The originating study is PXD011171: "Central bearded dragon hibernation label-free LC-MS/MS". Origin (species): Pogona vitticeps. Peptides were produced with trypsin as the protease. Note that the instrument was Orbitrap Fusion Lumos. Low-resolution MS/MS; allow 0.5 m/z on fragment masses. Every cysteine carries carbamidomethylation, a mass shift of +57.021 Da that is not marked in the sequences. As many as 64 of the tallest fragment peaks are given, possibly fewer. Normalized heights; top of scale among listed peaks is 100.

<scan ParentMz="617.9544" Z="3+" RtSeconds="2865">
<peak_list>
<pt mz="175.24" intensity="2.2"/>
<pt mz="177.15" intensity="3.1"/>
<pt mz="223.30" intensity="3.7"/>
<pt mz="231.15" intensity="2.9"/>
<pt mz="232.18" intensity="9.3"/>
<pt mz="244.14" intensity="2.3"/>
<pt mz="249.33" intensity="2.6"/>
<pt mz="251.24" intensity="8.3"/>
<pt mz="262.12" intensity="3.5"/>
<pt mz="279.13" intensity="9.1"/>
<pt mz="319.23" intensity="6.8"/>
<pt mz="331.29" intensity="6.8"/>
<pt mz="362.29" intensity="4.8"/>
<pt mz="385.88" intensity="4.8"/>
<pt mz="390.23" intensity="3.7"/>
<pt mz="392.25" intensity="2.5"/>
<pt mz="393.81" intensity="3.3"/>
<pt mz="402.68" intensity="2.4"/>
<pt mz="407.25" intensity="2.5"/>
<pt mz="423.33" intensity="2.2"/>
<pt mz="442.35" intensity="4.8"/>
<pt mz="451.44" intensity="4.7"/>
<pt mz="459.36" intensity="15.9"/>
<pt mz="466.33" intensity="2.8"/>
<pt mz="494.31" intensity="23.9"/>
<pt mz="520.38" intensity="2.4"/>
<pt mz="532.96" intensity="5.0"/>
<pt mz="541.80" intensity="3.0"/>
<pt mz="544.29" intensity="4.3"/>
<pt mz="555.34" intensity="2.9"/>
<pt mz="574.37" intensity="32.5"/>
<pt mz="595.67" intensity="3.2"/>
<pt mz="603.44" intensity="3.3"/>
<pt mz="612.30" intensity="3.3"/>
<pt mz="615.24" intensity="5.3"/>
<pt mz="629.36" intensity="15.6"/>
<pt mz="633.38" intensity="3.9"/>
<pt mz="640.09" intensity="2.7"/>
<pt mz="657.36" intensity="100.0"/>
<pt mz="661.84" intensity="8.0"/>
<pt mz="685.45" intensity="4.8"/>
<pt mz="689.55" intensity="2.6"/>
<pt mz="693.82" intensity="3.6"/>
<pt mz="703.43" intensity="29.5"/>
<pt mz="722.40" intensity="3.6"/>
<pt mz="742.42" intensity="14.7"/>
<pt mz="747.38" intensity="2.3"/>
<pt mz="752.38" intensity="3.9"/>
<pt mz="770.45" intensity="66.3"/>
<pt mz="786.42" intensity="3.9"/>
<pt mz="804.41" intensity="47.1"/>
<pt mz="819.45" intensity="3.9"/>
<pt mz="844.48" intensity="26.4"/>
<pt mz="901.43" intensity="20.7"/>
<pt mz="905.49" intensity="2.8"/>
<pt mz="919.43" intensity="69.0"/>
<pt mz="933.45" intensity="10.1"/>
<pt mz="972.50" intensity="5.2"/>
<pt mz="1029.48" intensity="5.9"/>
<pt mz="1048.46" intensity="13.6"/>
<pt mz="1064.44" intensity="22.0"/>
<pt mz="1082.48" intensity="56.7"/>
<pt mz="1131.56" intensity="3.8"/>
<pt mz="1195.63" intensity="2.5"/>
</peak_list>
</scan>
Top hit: HIDGAYIYDTEDQVGR
Assignment confidence: 0.50
Other candidates: HIDGAYLYDTEDQVGR (confidence 0.50)
The I/L forms fit the peaks equally well.
Neutral mass: 1850.841 Da
Peak assignments for the leading candidate: b6 = 657.36; y8 = 919.43; b7 = 770.45; y9 = 1082.48; y7 = 804.41; y5 = 574.37; y6 = 703.43; b5 = 494.31; y9-H2O = 1064.44; y8-H2O = 901.43; y4 = 459.36; a6 = 629.36; a7 = 742.42; b9 = 1048.46; b8 = 933.45; y2 = 232.18; b2 = 251.24; y3 = 331.29; b7++ = 385.88; y4-NH3 = 442.35; y6-H2O = 685.45; y7-H2O = 786.42; b10-H2O = 1131.56; a2 = 223.30; y9++ = 541.80; a5 = 466.33; b11++ = 640.09; y10 = 1195.63; b4 = 423.33; y1 = 175.24